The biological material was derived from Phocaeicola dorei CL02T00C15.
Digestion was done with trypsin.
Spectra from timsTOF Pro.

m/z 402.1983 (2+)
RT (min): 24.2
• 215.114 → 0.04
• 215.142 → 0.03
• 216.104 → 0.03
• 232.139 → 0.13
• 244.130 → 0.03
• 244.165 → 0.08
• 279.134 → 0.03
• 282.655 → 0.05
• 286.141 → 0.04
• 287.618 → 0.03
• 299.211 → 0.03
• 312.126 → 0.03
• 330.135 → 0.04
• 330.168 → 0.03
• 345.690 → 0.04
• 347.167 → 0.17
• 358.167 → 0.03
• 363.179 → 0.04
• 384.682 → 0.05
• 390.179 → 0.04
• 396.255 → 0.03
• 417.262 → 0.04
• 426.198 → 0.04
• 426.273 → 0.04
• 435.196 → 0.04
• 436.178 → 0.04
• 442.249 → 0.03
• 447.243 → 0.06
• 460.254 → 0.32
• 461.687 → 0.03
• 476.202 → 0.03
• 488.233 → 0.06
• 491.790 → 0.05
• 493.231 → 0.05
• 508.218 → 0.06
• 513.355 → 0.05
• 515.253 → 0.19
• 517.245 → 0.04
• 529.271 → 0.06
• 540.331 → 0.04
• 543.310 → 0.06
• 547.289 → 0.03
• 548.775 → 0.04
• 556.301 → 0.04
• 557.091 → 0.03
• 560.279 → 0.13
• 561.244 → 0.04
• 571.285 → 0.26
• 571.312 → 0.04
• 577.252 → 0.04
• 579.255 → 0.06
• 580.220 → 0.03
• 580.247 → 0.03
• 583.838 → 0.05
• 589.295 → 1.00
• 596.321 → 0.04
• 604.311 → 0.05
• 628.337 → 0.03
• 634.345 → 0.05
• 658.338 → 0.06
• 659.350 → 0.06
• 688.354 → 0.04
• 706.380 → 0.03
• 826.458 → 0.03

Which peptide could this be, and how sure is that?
{"DVELDGR": 0.99}

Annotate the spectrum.
- y5, 589.30
- y4, 460.25
- y5-H2O, 571.29
- y3, 347.17
- y2, 232.14
- y3-NH3, 330.14
- y6, 688.35
- y5-H2O 2+, 286.14
- y2-NH3, 215.11
- y4-H2O, 442.25

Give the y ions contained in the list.
y2, y3, y4, y5 and y6.

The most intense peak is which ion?
m/z 589.295 is assigned as y5, that is, the last 5 residues (ELDGR), charge 1+.

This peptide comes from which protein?
DUF3244 domain-containing protein (QNN11_20625, A0AA95HTX1), residues 37 to 43; it is shared, with other genes numbering 4.